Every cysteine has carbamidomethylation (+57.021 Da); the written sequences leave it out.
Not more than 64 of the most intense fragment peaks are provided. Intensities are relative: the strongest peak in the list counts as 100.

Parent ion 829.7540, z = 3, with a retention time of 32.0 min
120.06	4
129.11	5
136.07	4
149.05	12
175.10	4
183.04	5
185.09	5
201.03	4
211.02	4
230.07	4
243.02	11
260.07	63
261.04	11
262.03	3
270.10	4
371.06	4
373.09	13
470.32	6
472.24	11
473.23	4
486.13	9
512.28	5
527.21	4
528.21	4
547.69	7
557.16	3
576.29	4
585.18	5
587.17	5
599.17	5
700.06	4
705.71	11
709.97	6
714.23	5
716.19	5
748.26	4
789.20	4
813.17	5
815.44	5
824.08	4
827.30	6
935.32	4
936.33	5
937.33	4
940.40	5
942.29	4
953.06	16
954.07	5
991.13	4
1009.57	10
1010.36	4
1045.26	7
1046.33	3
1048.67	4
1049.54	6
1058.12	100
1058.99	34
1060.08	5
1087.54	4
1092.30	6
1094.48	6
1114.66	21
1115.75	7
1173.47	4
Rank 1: MQIPLCDVEVEKSELEDALLR (99%)
Mods: only the fixed ones | Formula: C106H179N27O37S2 | Calculated monoisotopic mass: 2486.2397 Da | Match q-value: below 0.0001 | Protein match: Chromosome transmission fidelity 4 (Ctf4, Q494K2) | Position in protein: 666-686 | Order not shown by the fragments: M1-Q2, C6-D7, V8-E11, K12-L15, E16-D17, A18-L20
Ion assignments: y1 = 175.10, b2-NH3 = 243.02, b2 = 260.07, y2-H2O = 270.10, b3 = 373.09, y4 = 472.24, y4 isotope = 473.23, y18 3+ = 705.71, y6 = 716.19, y14 2+ = 815.44, y16 2+ = 953.06, y17 2+ = 1009.57, y18 2+ = 1058.12, y19 2+ = 1114.66, y10 = 1173.47

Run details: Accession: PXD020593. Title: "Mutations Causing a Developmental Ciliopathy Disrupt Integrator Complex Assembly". Species listed for the study: Drosophila melanogaster and Homo sapiens. The protein sample was treated with trypsin for digestion. The peptides were measured on Orbitrap Fusion. MS2 resolution: low (0.5 m/z tolerance).